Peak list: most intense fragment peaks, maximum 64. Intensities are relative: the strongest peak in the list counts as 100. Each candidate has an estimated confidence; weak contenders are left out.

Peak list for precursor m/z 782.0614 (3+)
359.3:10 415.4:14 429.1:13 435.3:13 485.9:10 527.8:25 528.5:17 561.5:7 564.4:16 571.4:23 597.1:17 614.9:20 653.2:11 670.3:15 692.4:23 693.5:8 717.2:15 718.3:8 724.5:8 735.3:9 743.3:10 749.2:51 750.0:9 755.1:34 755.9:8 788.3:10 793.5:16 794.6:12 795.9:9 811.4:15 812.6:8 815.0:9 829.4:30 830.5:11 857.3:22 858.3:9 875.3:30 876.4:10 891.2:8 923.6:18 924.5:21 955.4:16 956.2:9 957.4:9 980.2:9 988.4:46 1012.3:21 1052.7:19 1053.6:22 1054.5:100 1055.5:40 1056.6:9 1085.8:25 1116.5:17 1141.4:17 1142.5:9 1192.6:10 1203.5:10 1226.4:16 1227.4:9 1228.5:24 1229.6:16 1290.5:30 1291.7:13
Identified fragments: {"692.4": "y5+", "829.4": "y6+ +H", "415.4": "y6++", "957.4": "y7+ +Q", "1054.5": "y8+ +P", "527.8": "y8++", "1141.4": "y9+ +S", "571.4": "y9++", "1228.5": "y10+ +S", "614.9": "y10++", "735.3": "y12++ +LQ", "717.2": "b5+", "359.3": "b5++", "788.3": "b6+ +A", "875.3": "b7+ +S", "988.4": "b8+ +L", "1116.5": "b9+ +Q", "1203.5": "b10+ +S", "1290.5": "b11+ +S", "955.4": "b16++", "811.4": "y6-H2O+", "857.3": "b7-H2O+", "693.5": "y5+ 13C", "718.3": "b5+ 13C", "830.5": "y6+ 13C", "876.4": "b7+ 13C", "1055.5": "y8+ 13C", "1142.5": "y9+ 13C", "1229.6": "y10+ 13C", "1291.7": "b11+ 13C"}
Sequences that fit:
* [Carbamidomethyl]-IRENM[Oxidation]ASLQSSPQHQELFR (prob. 75%)
Precursor neutral mass: 2343.162 Da

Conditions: The sample originates from Mus musculus. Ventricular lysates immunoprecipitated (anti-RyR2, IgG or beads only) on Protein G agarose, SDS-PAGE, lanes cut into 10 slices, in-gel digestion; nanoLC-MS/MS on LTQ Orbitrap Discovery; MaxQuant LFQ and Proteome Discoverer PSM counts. Recorded for this sample: material: heart ventricle lysate. The peptides come from proteins digested with trypsin. Spectra were recorded on LTQ Orbitrap Discovery using CID fragmentation. Fragment tolerance: 0.5 m/z.